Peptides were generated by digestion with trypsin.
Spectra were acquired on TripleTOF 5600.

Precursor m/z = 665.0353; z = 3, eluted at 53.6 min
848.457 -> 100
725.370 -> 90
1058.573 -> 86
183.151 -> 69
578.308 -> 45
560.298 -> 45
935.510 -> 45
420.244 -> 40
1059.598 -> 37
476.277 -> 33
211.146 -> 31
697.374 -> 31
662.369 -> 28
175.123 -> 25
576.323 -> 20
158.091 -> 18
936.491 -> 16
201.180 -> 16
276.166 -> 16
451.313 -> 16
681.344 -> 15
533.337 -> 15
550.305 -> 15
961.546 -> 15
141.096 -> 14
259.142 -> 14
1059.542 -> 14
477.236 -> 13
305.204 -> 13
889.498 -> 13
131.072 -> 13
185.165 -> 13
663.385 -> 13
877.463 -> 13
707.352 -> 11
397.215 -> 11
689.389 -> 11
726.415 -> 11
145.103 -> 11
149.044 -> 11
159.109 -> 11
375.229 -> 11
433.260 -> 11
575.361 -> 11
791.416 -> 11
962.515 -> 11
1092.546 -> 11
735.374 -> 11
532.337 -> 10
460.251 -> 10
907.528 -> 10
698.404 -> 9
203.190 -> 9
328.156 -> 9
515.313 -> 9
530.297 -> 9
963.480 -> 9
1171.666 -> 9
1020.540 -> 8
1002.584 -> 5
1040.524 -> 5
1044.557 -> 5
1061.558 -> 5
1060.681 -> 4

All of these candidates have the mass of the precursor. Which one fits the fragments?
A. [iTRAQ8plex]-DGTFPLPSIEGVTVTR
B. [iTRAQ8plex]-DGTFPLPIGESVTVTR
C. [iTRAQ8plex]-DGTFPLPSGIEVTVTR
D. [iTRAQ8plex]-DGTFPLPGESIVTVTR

[iTRAQ8plex]-DGTFPLPIGESVTVTR (B).

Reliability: very strong
Interpreted peaks:
158.091	y1-NH3
259.142	y2-NH3
276.166	y2
375.229	y3
420.244	b1
476.277	y4
550.305	a3
560.298	b3-H2O
575.361	y5
578.308	b3
725.370	b4
791.416	y7
848.457	y8
935.510	b6
961.546	y9
1058.573	y10
1171.666	y11